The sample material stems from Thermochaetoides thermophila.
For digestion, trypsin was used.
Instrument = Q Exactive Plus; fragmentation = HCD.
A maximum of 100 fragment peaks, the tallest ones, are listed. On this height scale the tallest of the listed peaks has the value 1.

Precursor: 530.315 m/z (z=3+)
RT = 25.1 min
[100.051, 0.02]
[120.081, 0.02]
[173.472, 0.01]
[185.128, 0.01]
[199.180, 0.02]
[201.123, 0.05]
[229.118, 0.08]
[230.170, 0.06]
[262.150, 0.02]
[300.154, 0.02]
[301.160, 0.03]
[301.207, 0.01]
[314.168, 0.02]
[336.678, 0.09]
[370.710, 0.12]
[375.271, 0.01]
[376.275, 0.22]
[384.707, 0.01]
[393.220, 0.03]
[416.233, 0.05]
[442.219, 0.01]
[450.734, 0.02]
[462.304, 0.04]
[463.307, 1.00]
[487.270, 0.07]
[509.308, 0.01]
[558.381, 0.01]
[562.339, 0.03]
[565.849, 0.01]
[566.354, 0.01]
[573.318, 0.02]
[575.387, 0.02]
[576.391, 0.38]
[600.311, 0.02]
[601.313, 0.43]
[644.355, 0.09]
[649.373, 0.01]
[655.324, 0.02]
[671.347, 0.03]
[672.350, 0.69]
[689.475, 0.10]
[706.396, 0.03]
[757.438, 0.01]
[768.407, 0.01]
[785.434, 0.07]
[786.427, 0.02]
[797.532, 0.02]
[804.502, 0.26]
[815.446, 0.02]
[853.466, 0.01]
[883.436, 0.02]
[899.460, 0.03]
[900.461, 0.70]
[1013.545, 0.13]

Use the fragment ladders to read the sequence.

Converting the precursor at m/z 530.315 (3+) to neutral mass gives 1587.923 Da.

y ladder from the C-terminus, baseline water + proton = 19.018:
y1 376.275: +357.257 = K(+229.16)
y2 463.307: +87.032 = S
y3 576.391: +113.084 = L/I
y4 689.475: +113.084 = L/I
y5 804.502: +115.027 = D
From the final y ion to the full peptide (MH+): 784.43 = a gap, left open

b ladder from the N-terminus, baseline proton = 1.007:
b1 301.207: +300.200 = A with the terminal +229.16
b2 416.233: +115.026 = D
b3 487.270: +71.037 = A
b4 601.313: +114.043 = N
b5 672.350: +71.037 = A
b6 785.434: +113.084 = L/I
b7 900.461: +115.027 = D
b8 1013.545: +113.084 = L/I
Beyond the last b ion, up to the whole peptide (MH+, less water): 557.37 = a gap, left open

Spectrum assigned to (tmt)-ADANAIDLISK(tmt) (calc. 1587.924 Da). Telling L from I takes more than these masses.

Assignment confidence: 99%
Peaks accounted for: 185.128 -> int(AI), 201.123 -> int(IS), 229.118 -> int(ID), 230.170 -> intact tag, 300.154 -> int(AID), 301.207 -> b1, 376.275 -> y1, 416.233 -> b2, 463.307 -> y2, 487.270 -> b3, 558.381 -> y3-H2O, 573.318 -> a4, 576.391 -> y3, 601.313 -> b4, 644.355 -> a5, 655.324 -> b5-NH3, 672.350 -> b5, 689.475 -> y4, 757.438 -> a6, 768.407 -> b6-NH3, 785.434 -> b6, 804.502 -> y5, 883.436 -> b7-NH3, 900.461 -> b7, 1013.545 -> b8